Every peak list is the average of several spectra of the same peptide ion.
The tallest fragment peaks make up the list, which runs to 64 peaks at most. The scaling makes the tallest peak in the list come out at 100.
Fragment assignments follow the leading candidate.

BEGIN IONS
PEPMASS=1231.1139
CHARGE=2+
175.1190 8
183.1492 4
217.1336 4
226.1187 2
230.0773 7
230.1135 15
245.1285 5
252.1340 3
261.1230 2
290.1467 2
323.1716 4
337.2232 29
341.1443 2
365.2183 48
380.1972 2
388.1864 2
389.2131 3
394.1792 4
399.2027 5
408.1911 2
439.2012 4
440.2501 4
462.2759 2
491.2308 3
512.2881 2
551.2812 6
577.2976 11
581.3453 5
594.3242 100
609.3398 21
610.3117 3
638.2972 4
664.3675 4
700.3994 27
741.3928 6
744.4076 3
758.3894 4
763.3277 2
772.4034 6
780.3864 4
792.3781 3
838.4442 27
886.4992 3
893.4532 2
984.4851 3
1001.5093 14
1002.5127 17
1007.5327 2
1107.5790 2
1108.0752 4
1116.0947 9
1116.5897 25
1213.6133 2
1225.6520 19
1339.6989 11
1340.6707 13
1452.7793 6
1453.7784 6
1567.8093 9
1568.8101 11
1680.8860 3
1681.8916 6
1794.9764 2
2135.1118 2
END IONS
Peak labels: y(1) at 175.12 | y(2) at 290.15 | y(3) at 389.21 | y(6) at 700.40 | y(8) at 886.50 | y(11) at 1225.65 | y(12) at 1340.67 | y(13) at 1453.78 | y(14) at 1568.81 | y(15) at 1681.89 | y(16) at 1794.98 | y(19) at 2135.11 | y(20) 2+ at 1116.59 | b(2) at 230.08 | b(8) at 893.45 | y(20)-H2O 2+ at 1107.58 | y(20)-NH3 2+ at 1108.08 | b(7)-NH3 at 763.33 | PPQ internal at 323.17 | PQD internal at 341.14 | PPQDL internal at 551.28 | PPQDLI internal at 664.37
Call: DNPPQDLIDLN(deam)PNQSVPTLVDR
Match probability: 0.98
Bond coverage: 13 of 21 | Protein: Stringent starvation protein A (sspA, P0ACA3) | Protein positions: 44-65 | Species: Escherichia coli

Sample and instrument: Sample source (organism): Escherichia coli. Precursors were fragmented using HCD.